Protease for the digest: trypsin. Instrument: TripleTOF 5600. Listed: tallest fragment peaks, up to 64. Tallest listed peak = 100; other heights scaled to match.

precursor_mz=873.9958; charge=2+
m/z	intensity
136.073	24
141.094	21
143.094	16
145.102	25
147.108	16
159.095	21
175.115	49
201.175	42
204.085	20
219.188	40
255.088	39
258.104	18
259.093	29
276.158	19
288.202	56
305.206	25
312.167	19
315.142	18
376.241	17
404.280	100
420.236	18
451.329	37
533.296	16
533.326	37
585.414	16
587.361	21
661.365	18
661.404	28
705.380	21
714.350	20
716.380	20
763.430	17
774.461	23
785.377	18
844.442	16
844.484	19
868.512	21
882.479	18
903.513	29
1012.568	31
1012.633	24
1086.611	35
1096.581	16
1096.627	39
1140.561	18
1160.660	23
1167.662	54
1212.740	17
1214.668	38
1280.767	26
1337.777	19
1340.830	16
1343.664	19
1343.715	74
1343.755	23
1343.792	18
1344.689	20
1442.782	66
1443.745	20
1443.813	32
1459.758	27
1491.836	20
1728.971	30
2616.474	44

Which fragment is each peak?
288.202	y2
404.280	b1
533.326	b2
587.361	y5
716.380	y6
774.461	b4
844.442	y7
903.513	b5
1343.664	y11
1459.758	b10

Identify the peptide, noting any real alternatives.
(itraq8)-VEQLEQEVAELR
Conf.: 99%

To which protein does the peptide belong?
TBC1 domain family member 9B (Ahy_B09g099491, A0A444XU18), residues 646 to 657 (shared; other genes: 2).

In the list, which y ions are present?
y2, y5, y6, y7 and y11.

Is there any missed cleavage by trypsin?
The peptide contains none.